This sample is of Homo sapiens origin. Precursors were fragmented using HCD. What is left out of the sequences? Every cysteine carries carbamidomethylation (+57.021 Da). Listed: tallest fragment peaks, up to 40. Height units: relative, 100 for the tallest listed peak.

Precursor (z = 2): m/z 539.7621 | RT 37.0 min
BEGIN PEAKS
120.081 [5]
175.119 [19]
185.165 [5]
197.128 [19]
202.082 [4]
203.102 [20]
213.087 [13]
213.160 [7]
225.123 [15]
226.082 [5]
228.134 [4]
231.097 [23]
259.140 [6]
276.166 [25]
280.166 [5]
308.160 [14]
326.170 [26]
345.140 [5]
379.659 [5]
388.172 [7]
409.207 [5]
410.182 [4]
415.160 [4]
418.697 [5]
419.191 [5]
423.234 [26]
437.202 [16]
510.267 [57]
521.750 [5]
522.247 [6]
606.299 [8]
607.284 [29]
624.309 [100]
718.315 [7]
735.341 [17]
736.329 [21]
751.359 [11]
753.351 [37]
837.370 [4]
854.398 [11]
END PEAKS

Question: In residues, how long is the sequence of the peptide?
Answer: Residues: 9.

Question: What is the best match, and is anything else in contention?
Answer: [Gln->pyro-Glu]-QLTENSFTR (prob. 99%)

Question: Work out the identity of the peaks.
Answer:
y1: 175.119
y2: 276.166
y3: 423.234
y4: 510.267
y5: 624.309
y6: 753.351
y7: 854.398
b2: 225.123
b3: 326.170
y2-NH3: 259.140
y5-H2O: 606.299
y5-NH3: 607.284
y6-H2O: 735.341
y6-NH3: 736.329
y7-NH3: 837.370
y7-H2O(2+): 418.697
y7-NH3(2+): 419.191
b3-H2O: 308.160
b4-H2O: 437.202
a2: 197.128
NS internal: 202.082
TE-CO internal: 203.102
TE-H2O internal: 213.087
TE internal: 231.097
TEN internal: 345.140
imm F: 120.081

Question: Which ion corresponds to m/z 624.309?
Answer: For m/z 624.309, the assignment is y5: the last 5 residues (NSFTR), charge 1+.

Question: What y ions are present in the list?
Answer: y1, y2, y3, y4, y5, y6 and y7.

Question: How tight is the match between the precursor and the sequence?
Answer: The mass error is +0.5 ppm, as the calculated m/z is 539.7618.